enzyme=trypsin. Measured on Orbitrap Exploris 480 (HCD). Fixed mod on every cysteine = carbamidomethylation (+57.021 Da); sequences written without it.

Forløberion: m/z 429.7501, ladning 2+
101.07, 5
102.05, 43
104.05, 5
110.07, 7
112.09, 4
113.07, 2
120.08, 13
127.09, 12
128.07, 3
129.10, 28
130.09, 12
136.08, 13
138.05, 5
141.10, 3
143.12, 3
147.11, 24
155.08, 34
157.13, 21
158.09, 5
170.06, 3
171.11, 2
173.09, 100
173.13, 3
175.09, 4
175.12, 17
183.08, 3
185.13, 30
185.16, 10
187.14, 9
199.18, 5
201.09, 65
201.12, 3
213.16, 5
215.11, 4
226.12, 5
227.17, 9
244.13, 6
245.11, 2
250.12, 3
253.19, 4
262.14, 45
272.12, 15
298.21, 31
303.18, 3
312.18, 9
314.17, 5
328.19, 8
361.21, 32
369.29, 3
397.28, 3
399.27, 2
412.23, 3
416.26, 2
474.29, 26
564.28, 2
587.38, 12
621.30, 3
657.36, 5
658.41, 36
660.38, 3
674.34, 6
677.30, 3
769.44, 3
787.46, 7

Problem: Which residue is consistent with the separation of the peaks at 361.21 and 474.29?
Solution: A gap of 113.08 fits leucine or isoleucine (L/I), residue mass 113.08.

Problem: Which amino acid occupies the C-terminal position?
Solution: Lysine (K)

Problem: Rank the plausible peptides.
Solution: AEALLVDK
Confidence: 0.99
Runners-up: none

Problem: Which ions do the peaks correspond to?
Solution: y_1 147.11; y_2 262.14; y_3 361.21; y_4 474.29; y_5 587.38; y_6 658.41; y_7 787.46; b_2 201.09; b_3 272.12; y_1-H2O 129.10; y_1-NH3 130.09; y_2-NH3 245.11; y_7-H2O 769.44; b_2-H2O 183.08; a_2 173.09; a_3 244.13; int. AL-CO 157.13; int. AL 185.13; int. LV-CO 185.16; int. LL-CO 199.18; int. LV 213.16; int. LL 227.17; int. ALL 298.21; int. EAL 314.17; int. LVD 328.19; int. ALLV 397.28; E immonium 102.05